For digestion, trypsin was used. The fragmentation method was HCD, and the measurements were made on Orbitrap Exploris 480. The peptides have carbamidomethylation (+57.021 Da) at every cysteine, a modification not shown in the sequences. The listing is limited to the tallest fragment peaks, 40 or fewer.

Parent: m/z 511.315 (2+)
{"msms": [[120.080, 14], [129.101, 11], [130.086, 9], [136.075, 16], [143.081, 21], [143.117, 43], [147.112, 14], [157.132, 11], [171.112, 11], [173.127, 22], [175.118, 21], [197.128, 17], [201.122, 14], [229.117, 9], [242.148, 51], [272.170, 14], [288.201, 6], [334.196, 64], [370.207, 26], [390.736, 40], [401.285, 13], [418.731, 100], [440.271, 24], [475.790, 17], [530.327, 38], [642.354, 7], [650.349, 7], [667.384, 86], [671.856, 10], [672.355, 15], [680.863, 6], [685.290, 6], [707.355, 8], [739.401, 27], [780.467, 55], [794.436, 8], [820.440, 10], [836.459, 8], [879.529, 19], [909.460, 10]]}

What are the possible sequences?
AAVLHEIIR (0.90)

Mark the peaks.
b2 at 143.081, int(AV-CO) at 143.117, int(AV) at 171.112, y1 at 175.118, b3 at 242.148, y2 at 288.201, y5^2 at 334.196, y6^2 at 390.736, y3 at 401.285, y7^2 at 440.271, y8^2 at 475.790, y4 at 530.327, y5 at 667.384, y6 at 780.467, y7 at 879.529

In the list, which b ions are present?
b2 and b3.

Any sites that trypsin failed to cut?
Count: 0.

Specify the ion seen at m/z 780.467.
The peak at m/z 780.467 is assigned to y6, which represents the last 6 residues (LHEIIR), charge 1+.